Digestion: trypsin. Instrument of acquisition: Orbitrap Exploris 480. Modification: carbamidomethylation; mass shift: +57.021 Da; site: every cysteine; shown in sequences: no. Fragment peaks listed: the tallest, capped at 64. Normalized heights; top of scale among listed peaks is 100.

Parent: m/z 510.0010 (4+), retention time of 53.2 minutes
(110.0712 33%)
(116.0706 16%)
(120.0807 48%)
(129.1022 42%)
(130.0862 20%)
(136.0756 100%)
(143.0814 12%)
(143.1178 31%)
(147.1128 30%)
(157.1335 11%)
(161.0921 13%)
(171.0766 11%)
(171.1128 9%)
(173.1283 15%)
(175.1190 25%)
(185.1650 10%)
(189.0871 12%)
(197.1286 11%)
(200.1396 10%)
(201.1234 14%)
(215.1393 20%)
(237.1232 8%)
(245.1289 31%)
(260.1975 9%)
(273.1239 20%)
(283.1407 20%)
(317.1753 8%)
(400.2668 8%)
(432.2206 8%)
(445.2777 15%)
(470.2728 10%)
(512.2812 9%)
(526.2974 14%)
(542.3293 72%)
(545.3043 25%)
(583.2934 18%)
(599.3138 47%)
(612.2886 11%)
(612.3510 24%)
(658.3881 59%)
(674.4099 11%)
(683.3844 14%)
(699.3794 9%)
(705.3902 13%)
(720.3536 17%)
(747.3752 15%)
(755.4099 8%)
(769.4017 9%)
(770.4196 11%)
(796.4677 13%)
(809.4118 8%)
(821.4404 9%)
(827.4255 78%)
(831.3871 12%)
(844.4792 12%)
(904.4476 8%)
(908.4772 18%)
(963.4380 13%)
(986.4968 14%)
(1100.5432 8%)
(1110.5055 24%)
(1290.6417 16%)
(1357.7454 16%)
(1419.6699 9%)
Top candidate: ATDGEQLVIFDQHAAHER
Match confidence: 0.90
Modifications: none; Elemental formula: C87H133N27O30; Precursor mass error: +1.8 ppm; Residues the ladder does not order: A1-I9, D11-Q12, A14-E17
Peak assignments:
H immonium 110.0712
F immonium 120.0807
y1 175.1190
y5 583.2934
y6 720.3536
y7-NH3 831.3871
y8 963.4380
y9 1110.5055